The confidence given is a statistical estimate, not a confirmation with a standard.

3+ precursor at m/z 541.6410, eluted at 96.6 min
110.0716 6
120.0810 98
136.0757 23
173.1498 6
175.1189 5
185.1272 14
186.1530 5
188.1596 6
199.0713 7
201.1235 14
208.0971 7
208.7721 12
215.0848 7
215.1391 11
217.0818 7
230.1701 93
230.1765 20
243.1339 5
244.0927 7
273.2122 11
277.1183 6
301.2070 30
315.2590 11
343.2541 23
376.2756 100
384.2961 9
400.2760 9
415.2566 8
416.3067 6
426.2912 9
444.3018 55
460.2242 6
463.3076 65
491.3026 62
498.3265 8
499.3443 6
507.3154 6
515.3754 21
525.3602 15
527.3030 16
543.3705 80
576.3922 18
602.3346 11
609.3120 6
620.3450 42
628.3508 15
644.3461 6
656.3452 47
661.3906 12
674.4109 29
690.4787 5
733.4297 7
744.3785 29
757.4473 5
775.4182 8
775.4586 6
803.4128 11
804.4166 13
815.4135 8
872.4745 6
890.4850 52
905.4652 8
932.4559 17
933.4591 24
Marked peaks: 376.2756 y1 +K[TMT6plex], 491.3026 y2 +D, 620.3450 y3 +E, 733.4297 y4 +L, 343.2541 b1 +[TMT6plex]-L, 444.3018 b2 +T, 543.3705 b3 +V, 674.4109 b4 +M, 775.4586 b5 +T, 890.4850 b6 +D, 602.3346 y3-18, 426.2912 b2-18, 525.3602 b3-18, 757.4473 b5-18, 872.4745 b6-18, 315.2590 a1, 416.3067 a2, 515.3754 a3, 199.0713 internal-TD-18, 201.1235 internal-TV, 215.1391 internal-LE-28, 217.0818 internal-TD, 243.1339 internal-LE, 230.1701 cleaved tag
Assignment: [TMT6plex]-LTVMTDLEDK[TMT6plex]
Confidence: 0.99
PTMs: a TMT 6/10/11-plex tag on the N-terminus and a TMT 6/10/11-plex tag on K10
Elemental formula: C65[13C]8H125N13[15N]2O23S
Matched intensity: 52%
Bonds covered: 9 of 9
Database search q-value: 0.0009
Protein: Vesicular integral-membrane protein VIP36 (LMAN2, Q12907)
Observed mass: 1621.901 Da

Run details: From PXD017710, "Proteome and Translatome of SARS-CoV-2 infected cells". The biological material was derived from Homo sapiens. Proteolysis was carried out with trypsin. Instrument = Q Exactive HF; fragmentation = HCD.